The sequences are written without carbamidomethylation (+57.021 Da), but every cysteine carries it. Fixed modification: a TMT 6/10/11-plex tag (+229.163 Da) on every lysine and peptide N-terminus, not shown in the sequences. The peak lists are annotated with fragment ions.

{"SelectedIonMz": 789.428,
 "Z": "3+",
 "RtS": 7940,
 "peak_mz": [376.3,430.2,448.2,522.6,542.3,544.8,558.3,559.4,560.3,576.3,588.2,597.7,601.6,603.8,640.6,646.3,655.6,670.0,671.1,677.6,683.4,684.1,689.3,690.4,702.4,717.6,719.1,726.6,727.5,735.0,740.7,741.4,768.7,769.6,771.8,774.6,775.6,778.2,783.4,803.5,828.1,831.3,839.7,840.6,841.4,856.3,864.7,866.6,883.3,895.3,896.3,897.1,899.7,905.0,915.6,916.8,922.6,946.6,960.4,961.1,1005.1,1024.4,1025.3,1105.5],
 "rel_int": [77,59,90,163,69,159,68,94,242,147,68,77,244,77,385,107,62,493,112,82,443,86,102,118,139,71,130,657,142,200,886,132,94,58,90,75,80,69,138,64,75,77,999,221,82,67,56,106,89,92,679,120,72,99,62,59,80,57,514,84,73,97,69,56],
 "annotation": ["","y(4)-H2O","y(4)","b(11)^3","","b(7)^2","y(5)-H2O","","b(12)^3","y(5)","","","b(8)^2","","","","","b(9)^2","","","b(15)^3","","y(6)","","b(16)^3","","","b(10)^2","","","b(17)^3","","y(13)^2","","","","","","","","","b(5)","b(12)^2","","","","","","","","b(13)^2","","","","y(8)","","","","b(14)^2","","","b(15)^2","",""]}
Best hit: NRPSFQEIHLLLLQQGDE (99%)
Theoretical neutral mass: 2365.2593 Da; Matched intensity: 60%; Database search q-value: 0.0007; Species: Homo sapiens; Precursor neutral mass: 2365.262 Da; Residues whose order the peaks leave open: N1-F5, Q6-E7

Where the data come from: The sample derives from Homo sapiens. Proximity-labeling proteomics compared the interaction partners of the closely related G protein subunits Gαi1 and Gαi2 to explain why Gαi1 engages targets such as PDZ-RhoGEF more strongly. Labeled proteins were digested on bead, multiplexed with TMT 11-plex and fractionated, so each run mixes all conditions. For digestion, trypsin was used. Instrument and fragmentation method: Orbitrap Fusion, CID. Low-resolution MS/MS; allow 0.5 m/z on fragment masses.